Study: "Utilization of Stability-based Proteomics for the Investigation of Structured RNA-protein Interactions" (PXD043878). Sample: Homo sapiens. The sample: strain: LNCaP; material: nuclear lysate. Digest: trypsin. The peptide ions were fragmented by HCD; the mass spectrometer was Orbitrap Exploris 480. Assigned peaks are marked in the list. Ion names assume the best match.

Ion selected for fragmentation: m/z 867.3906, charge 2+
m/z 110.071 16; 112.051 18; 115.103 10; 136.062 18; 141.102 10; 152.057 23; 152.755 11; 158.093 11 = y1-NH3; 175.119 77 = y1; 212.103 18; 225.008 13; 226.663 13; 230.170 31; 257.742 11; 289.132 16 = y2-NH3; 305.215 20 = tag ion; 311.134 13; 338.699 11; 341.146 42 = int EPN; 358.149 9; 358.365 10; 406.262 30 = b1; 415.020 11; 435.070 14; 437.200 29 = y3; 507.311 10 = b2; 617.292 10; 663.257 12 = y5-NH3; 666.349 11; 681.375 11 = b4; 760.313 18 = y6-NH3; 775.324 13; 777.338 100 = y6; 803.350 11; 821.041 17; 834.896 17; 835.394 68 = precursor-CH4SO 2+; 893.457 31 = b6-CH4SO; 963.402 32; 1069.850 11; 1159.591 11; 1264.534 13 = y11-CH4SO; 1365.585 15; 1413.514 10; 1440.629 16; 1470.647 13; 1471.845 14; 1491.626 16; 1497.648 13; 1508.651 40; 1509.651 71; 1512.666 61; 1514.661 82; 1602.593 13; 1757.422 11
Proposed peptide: (+304.21)-TTSSM(+15.99)EPNEMMR [99%]
Mods: a TMTpro tag on the N-terminus and oxidation on M5; Formula: C62[13C]7H117N17[15N]2O26S3; Calculated monoisotopic mass: 1732.7755 Da; Matched intensity: 39%; Protein match: Serine/threonine-protein kinase MARK2 (MARK2, Q7KZI7); Taxon: Homo sapiens; Order not shown by the fragments: M5-E6, P7-E9